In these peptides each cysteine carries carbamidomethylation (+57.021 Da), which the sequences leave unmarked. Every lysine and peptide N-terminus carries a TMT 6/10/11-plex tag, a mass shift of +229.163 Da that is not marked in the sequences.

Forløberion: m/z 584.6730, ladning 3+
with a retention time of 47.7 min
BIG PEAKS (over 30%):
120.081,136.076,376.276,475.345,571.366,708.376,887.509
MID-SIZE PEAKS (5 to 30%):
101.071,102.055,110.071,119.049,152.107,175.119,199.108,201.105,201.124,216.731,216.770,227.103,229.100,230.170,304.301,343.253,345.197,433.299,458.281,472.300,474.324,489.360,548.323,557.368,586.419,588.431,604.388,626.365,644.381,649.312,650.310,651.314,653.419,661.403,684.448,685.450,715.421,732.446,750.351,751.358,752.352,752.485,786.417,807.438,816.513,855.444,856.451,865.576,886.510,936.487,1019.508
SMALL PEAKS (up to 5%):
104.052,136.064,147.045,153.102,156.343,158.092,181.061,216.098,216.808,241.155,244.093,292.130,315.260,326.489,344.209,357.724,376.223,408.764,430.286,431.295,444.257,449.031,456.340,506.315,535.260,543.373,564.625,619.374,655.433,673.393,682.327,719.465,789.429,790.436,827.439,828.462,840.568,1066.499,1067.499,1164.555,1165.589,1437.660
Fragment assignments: y1 +K (376.276); y2 +V (475.345); y3 +I (588.431); y4 +M (719.465); y5 +P (816.513); y5(2+) (408.764); b1 +L (343.253); b2 +D (458.281); b4 +VS (644.381); b5 +Y (807.438); b6 +E (936.487); b4-18 (626.365); b5-18 (789.429); a1 (315.260); a2 (430.286); imm. E (102.055); imm. M (104.052); imm. Y (136.076); intact tag (230.170)
Likeliest peptide: LDVSYEPMIVK [99%]
Precursor mass error: +1.5 ppm | Explained intensity: 35% | Backbone bonds with an ion: 9 of 10 | Measured neutral mass: 1750.997 Da
Probable second peptide in the scan: DILLSDLTNCTVR, charge 3, m/z 583.65; its peaks: y1 (175.119); b3 (571.366); y5 (649.312); b4 (684.448); y6 (750.351); b6 (886.510)

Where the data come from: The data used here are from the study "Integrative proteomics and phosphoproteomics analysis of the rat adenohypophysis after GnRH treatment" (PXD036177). Material from Rattus norvegicus was analysed. Sample details: material: adenohypophysis; multiplexed conditions: negative control and GnRH (gonadorelin) treated. The proteins were cleaved with trypsin. Acquired on Q Exactive HF with HCD.